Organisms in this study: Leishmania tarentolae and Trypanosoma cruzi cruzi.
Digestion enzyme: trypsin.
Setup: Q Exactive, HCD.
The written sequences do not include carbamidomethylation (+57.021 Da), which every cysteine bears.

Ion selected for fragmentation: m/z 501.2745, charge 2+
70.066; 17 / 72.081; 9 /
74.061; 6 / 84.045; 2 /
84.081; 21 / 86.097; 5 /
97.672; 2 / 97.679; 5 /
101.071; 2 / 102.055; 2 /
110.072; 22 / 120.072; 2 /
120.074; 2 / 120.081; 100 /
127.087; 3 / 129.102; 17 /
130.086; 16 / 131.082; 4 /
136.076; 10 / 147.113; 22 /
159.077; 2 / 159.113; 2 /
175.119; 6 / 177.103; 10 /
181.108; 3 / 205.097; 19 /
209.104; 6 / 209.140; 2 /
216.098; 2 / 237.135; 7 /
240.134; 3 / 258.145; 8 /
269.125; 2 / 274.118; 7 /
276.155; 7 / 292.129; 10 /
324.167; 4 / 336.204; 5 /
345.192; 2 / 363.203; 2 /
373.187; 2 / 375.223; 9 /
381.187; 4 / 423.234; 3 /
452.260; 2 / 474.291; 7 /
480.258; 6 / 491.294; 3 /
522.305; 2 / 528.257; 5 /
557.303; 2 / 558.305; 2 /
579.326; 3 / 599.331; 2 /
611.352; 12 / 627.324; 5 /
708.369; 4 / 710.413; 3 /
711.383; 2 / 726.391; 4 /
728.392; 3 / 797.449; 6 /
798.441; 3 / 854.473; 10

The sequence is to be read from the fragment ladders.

A precursor at m/z 501.2745 with charge 2+ means a neutral mass of 1000.534 Da.

y series, read from the C-terminus, beginning at water plus a proton (19.018):
y1 147.113: +128.095 = K
y2 276.155: +129.042 = E
y3 375.223: +99.068 = V
y4 474.291: +99.068 = V
y5 611.352: +137.061 = H
y6 710.413: +99.061 = V
y7 797.449: +87.036 = S
y8 854.473: +57.024 = G
Subtract the last y ion from the whole peptide (MH+): 147.07 = F

b series, read from the N-terminus, starting from a proton (1.007):
b2 205.097: +204.090 = a gap consistent with F + G
b3 292.129: +87.032 = S
b5 528.257: +236.128 = a gap consistent with H + V
b6 627.324: +99.067 = V
b7 726.391: +99.067 = V
The whole peptide (MH+ - H2O) lies 257.14 above the last b ion, matching a gap consistent with E + K, or R + T

Calculated mass 1000.534 Da; matched peptide FGSVHVVEK.

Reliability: almost certain, 99%
Annotation: 72.081 [imm V], 84.045 [imm E-18], 84.081 [imm K-17], 102.055 [imm E], 110.072 [imm H], 120.081 [imm F], 129.102 [y(1)-18], 130.086 [y(1)-17], 147.113 [y(1)], 177.103 [a(2)], 205.097 [b(2)], 209.140 [internal-VH-28], 237.135 [internal-VH], 258.145 [y(2)-18], 274.118 [b(3)-18], 276.155 [y(2)], 292.129 [b(3)], 324.167 [internal-SVH], 336.204 [internal-VHV], 373.187 [b(4)-18], 375.223 [y(3)], 381.187 [internal-GSVH], 423.234 [internal-SVHV], 474.291 [y(4)], 528.257 [b(5)], 599.331 [a(6)], 611.352 [y(5)], 627.324 [b(6)], 710.413 [y(6)], 726.391 [b(7)], 797.449 [y(7)], 854.473 [y(8)]